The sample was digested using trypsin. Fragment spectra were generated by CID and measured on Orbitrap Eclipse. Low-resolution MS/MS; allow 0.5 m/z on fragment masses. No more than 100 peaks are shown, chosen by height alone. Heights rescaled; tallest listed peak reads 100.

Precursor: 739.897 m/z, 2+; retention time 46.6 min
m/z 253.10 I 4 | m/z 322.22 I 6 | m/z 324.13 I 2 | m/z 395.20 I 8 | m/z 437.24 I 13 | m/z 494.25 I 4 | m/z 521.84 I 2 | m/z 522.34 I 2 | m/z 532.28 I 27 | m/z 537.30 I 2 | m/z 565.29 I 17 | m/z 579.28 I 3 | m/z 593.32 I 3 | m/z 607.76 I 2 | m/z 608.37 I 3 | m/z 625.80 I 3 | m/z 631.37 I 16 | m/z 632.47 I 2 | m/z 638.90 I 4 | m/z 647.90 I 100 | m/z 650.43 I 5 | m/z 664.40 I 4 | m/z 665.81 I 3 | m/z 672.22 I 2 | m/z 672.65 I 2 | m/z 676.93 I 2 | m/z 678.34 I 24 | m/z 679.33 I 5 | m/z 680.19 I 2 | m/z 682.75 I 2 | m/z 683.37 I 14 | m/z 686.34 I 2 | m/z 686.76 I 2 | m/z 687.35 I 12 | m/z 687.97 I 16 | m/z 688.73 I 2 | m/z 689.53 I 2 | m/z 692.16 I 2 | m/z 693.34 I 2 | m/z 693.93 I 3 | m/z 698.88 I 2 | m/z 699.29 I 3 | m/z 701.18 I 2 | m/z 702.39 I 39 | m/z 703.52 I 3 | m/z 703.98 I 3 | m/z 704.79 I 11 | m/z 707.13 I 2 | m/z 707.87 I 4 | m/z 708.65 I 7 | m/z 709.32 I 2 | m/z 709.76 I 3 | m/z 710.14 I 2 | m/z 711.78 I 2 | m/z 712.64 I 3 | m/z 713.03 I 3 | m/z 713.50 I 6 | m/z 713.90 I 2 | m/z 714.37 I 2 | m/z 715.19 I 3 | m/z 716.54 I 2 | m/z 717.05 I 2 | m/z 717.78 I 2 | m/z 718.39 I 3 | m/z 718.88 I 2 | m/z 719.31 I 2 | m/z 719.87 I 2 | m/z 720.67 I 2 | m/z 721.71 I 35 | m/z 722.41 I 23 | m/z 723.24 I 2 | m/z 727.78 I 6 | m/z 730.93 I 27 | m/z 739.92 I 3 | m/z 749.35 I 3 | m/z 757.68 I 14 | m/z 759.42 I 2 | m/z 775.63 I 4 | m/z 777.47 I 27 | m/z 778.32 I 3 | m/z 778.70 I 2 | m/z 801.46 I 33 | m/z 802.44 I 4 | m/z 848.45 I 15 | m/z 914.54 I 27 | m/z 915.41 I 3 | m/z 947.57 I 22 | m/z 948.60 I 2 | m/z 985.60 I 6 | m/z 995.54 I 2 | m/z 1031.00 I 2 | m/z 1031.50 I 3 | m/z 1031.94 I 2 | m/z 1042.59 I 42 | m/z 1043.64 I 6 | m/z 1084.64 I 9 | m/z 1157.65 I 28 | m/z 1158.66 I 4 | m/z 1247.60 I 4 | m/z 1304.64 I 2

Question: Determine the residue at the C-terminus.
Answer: Arginine, symbol R.

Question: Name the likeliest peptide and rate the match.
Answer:
1. LAHDGALVAVHYGR (very strong)

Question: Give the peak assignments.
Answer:
* 395.20 = y_3+
* 532.28 = y_4+
* 631.37 = y_5+
* 702.39 = y_6+
* 801.46 = y_7+
* 914.54 = y_8+
* 985.60 = y_9+
* 1042.59 = y_10+
* 1157.65 = y_11+
* 579.28 = y_11++
* 647.90 = y_12++
* 683.37 = y_13++
* 322.22 = b_3+
* 437.24 = b_4+
* 494.25 = b_5+
* 565.29 = b_6+
* 678.34 = b_7+
* 777.47 = b_8+
* 848.45 = b_9+
* 947.57 = b_10+
* 1084.64 = b_11+
* 1247.60 = b_12+
* 759.42 = b_8-H2O+
* 537.30 = a_6+
* 650.43 = a_7+
* 730.93 = precursor-H2O++
* 632.47 = y_5+ iso1
* 679.33 = b_7+ iso1
* 703.52 = y_6+ iso1
* 778.32 = b_8+ iso1
* 802.44 = y_7+ iso1
* 915.41 = y_8+ iso1
* 948.60 = b_10+ iso1
* 1043.64 = y_10+ iso1
* 1158.66 = y_11+ iso1

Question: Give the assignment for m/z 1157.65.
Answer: m/z 1157.65 is assigned as y_11+, that is, the last 11 residues (DGALVAVHYGR), charge 1+.

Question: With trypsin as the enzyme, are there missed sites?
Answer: None present.

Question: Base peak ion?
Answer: That's y_12++ at m/z 647.90, in other words the last 12 residues (HDGALVAVHYGR), charge 2+.